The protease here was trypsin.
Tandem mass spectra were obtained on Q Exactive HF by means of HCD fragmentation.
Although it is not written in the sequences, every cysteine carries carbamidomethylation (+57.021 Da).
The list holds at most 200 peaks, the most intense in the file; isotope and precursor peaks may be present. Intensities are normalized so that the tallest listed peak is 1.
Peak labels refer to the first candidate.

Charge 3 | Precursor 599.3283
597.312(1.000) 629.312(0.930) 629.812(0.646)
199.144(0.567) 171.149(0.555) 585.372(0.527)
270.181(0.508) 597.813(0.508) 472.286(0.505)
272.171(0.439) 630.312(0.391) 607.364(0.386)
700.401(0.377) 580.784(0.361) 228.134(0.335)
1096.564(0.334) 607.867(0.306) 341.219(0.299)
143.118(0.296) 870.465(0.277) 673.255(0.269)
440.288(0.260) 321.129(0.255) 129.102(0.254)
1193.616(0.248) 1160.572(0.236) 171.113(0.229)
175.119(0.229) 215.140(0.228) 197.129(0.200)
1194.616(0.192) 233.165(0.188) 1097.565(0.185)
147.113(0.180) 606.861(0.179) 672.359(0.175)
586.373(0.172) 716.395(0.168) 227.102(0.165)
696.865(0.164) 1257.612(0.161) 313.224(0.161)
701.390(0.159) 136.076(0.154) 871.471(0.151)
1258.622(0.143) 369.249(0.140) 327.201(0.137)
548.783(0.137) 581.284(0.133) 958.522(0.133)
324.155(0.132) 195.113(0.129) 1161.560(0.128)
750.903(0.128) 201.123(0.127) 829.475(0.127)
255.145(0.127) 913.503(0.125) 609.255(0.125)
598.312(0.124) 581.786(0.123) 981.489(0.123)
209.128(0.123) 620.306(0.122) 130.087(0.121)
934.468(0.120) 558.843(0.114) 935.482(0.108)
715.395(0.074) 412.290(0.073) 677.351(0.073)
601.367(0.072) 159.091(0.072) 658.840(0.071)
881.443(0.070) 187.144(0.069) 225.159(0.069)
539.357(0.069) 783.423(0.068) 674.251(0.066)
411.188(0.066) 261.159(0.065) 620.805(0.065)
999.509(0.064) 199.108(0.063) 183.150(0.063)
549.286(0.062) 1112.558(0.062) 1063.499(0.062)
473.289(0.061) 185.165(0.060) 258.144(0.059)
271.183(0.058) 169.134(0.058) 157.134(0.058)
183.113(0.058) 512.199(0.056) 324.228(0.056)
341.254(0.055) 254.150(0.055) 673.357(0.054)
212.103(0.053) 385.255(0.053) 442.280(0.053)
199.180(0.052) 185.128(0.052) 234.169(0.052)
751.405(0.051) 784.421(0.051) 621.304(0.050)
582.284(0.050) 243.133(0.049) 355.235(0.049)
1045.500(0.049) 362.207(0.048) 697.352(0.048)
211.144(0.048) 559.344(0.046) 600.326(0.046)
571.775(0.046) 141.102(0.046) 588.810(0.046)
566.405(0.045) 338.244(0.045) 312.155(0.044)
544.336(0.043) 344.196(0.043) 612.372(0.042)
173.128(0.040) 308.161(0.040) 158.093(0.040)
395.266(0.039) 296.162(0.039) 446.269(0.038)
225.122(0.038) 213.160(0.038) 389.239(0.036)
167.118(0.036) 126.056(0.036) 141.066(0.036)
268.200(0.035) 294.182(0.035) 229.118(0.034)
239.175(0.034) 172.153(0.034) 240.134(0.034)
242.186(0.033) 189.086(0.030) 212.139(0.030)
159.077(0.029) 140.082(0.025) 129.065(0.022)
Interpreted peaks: 597.312 = y11-CH4SO^2+, 629.312 = y11^2+, 629.812 = y11^2+ 13C, 199.144 = b2, 171.149 = a2, 585.372 = y5, 270.181 = b3, 597.813 = y11-CH4SO^2+ 13C, 472.286 = y4, 272.171 = y2, 630.312 = y11^2+ 13C2, 700.401 = y6, 580.784 = y10^2+, 228.134 = y4-NH3^2+, 1096.564 = b11, 341.219 = int(AVGL), 143.118 = int(VA-CO), 870.465 = y8-CH4SO, 1193.616 = y11-CH4SO, 1160.572 = y10, 171.113 = int(VA), 175.119 = y1, 1194.616 = y11-CH4SO 13C, 1097.565 = b11 13C, 586.373 = y5 13C, 227.102 = int(PE), 1257.612 = y11, 871.471 = y8-CH4SO 13C, 1258.622 = y11 13C, 369.249 = b4, 327.201 = int(VAVG), 548.783 = y10-CH4SO^2+, 581.284 = y10^2+ 13C, 324.155 = int(PPE), 195.113 = int(PP), 201.123 = int(LS), 255.145 = y2-NH3, 598.312 = y11-CH4SO^2+ 13C2, 581.786 = y10^2+ 13C2, 620.306 = y11-H2O^2+, 934.468 = y8, 539.357 = b6, 411.188 = int(PPES), 620.805 = y11-H2O^2+ 13C, 999.509 = y9-CH4SO, 199.108 = int(PE-CO), 183.150 = int(LP-CO), 549.286 = y10-CH4SO^2+ 13C, 1063.499 = y9, 473.289 = y4 13C, 271.183 = b3 13C, 183.113 = int(LS-H2O), 341.254 = a4, 385.255 = y3, 621.304 = y11-H2O^2+ 13C2, 582.284 = y10^2+ 13C3, 1045.500 = y9-H2O, 211.144 = int(LP), 571.775 = y10-H2O^2+, 173.128 = int(LS-CO), 158.093 = y1-NH3, 167.118 = int(PP-CO), 229.118 = int(DL), 172.153 = a2 13C, 242.186 = a3
Putative IDs:
#1 VVAVGLPPESM[+15.9949]DLSIPR [0.99]
Modifications: oxidation on M11
Monoisotopic mass: 1794.9550 Da
Backbone bonds with an ion: 13 of 16
Precursor neutral mass: 1794.963 Da